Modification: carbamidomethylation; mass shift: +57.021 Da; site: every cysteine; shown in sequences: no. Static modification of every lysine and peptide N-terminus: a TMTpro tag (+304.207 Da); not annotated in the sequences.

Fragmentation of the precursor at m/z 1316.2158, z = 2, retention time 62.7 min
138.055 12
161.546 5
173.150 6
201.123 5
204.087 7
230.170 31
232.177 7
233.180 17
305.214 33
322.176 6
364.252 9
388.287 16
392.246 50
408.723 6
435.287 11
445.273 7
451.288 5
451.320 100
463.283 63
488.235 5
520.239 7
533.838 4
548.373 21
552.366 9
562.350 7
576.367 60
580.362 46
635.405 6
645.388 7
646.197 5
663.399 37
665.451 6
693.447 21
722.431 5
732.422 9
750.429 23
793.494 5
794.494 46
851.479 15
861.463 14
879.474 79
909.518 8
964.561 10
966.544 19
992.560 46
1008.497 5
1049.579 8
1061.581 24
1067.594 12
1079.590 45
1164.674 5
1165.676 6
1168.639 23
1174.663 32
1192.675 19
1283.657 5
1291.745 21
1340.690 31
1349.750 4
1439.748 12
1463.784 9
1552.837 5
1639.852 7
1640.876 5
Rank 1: SALSSELSLVGDTTGDTLEK
Reliability: firm
Other possibilities: n/a
Modified residues: only the fixed ones
Formula: C100[13C]14H193N23[15N]4O42
Share of listed intensity explained: 84%
Protein: CREB-binding protein (CREBBP, Q92793)
Position in protein: 2418-2437
Measured neutral mass: 2630.417 Da
Annotated peaks: 451.320 = y1 | 879.474 = b6 | 463.283 = b2 | 576.367 = b3 | 392.246 = b1 | 794.494 = y4 | 580.362 = y2 | 992.560 = b7 | 1079.590 = b8 | 663.399 = b4 | 305.214 = cleaved tag | 1174.663 = b9-H2O | 1340.690 = y10 | 1061.581 = b8-H2O | 750.429 = b5 | 1168.639 = y8 | 693.447 = y3 | 1291.745 = b10 | 548.373 = a3 | 1192.675 = b9 | 966.544 = y6 | 851.479 = a6 | 861.463 = b6-H2O | 1439.748 = y11 | 1067.594 = y7 | 435.287 = a2 | 964.561 = a7 | 732.422 = b5-H2O | 1463.784 = b12 | 364.252 = a1 | 909.518 = y5 | 1049.579 = y7-H2O | 445.273 = b2-H2O | 562.350 = y2-H2O | 645.388 = b4-H2O | 635.405 = a4 | 1165.676 = a9 isotope | 1283.657 = y9 | 201.123 = int LS | 1552.837 = y12 | 1164.674 = a9

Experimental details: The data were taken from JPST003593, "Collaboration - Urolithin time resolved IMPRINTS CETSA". Sample origin: Homo sapiens. Conditions of this sample: strain: HEK293; material: cells; fraction: 8. The proteins underwent trypsin digestion. Acquisition: HCD on Q Exactive.